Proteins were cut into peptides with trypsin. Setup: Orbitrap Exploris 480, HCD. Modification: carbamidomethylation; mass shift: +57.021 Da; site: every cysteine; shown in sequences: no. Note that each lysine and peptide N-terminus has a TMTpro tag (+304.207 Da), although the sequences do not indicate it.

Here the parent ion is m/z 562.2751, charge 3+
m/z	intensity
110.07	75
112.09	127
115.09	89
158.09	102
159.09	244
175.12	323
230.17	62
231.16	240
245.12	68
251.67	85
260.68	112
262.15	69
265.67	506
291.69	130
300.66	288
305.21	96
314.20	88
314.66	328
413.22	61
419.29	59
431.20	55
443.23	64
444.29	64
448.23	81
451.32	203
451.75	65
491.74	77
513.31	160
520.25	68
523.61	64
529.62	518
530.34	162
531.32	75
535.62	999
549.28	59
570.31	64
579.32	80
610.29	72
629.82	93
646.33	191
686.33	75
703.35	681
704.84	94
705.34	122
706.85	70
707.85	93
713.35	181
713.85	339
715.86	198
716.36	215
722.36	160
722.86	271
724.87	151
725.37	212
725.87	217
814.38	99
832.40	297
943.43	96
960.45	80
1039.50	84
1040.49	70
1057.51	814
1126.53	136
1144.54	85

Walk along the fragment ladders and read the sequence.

Precursor neutral mass is 1683.803 Da (m/z 562.2751, charge state 3+).

y series | from C-terminus | start H2O + H+ (19.018):
y1 175.12: +156.10 = R
y2 262.15: +87.03 = S
y3 448.23: +186.08 = W
y4 549.28: +101.05 = T
y5 646.33: +97.05 = P
y6 703.35: +57.02 = G
y7 832.40: +129.05 = E
y8 960.45: +128.05 = Q
y9 1057.51: +97.06 = P
MH+ minus the last y ion: 627.30 = a gap consistent with C(+57.02) + Y, after taking off the terminal +304.21

Beginning at a proton (1.007), read the b ions from the N-terminus:
b? 725.37: +724.36 = a gap that this step does not resolve
b? 1039.50: +314.13 = a gap consistent with Q + W

Together the steps give <gap 627.30>PQEGPTWSR, with each open stretch written as its mass.

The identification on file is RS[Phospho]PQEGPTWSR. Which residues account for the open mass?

627.30 = [TMTpro]-RS[Phospho] (calculated 627.307)
Total: 1683.805 Da calculated, 1683.803 Da from the precursor.

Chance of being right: 99%
Peak identities:
| m/z | ion |
|---|---|
| 112.09 | imm. R-17 |
| 158.09 | y1-17 |
| 159.09 | imm. W |
| 175.12 | y1 |
| 231.16 | b1(2+) |
| 245.12 | y2-17 |
| 262.15 | y2 |
| 265.67 | b2-98(2+) |
| 305.21 | whole tag |
| 314.20 | b3-98(2+) |
| 314.66 | b2(2+) |
| 431.20 | y3-17 |
| 448.23 | y3 |
| 491.74 | b5(2+) |
| 520.25 | b6(2+) |
| 529.62 | prec-98(3+) |
| 530.34 | b2-98 |
| 549.28 | y4 |
| 570.31 | b8-98(2+) |
| 646.33 | y5 |
| 686.33 | y6-17 |
| 703.35 | y6 |
| 725.37 | b3 |
| 814.38 | y7-18 |
| 832.40 | y7 |
| 943.43 | y8-17 |
| 960.45 | y8 |
| 1039.50 | b6 |
| 1040.49 | y9-17 |
| 1057.51 | y9 |
| 1126.53 | y10-98 |